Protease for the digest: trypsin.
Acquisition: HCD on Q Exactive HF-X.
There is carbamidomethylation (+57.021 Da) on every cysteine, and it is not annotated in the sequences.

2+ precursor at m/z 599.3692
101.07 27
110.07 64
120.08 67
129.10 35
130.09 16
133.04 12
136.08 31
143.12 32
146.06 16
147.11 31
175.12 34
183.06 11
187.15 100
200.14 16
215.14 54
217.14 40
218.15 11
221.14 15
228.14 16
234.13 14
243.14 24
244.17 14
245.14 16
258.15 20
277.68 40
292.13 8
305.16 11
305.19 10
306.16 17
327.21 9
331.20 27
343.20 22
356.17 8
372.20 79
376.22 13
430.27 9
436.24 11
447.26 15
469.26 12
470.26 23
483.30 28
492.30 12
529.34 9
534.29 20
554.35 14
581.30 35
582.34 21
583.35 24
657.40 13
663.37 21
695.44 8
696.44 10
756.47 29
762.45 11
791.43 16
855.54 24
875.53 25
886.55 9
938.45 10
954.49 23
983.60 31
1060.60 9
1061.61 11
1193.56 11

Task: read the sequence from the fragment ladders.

Precursor at m/z 599.3692 and 2+, hence neutral mass 1196.724 Da.

Series: y; read from: C-terminus; start: water plus a proton (19.018):
y1 147.11: +128.09 = K
y2 244.17: +97.06 = P
y3 331.20: +87.03 = S
y4 430.27: +99.07 = V
y5 529.34: +99.07 = V
y6 657.40: +128.06 = Q
y7 756.47: +99.07 = V
y8 855.54: +99.07 = V
y9 983.60: +128.06 = Q
Difference between MH+ and the last y ion: 214.13 = a gap that could be L/I + T

Here is the b series, read from the N-terminus and starting from a proton (1.007):
b2 215.14: +214.13 = a gap that could be L/I + T
b3 343.20: +128.06 = Q

So far the sequence reads [214.13 Da]QVVQVVSPK, with masses in place of the unread parts.

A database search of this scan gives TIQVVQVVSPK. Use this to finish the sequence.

Gap 214.13 -> TI (214.132)
Whole peptide: calculated 1196.713 Da, measured 1196.724.

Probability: 0.99
Explained peaks: 101.07 [imm. Q], 129.10 [y1-H2O], 130.09 [y1-NH3], 147.11 [y1], 187.15 [a2], 215.14 [b2], 244.17 [y2], 327.21 [int(QVV)], 331.20 [y3], 343.20 [b3], 430.27 [y4], 483.30 [y9-H2O^2], 529.34 [y5], 657.40 [y6], 756.47 [y7], 855.54 [y8], 983.60 [y9]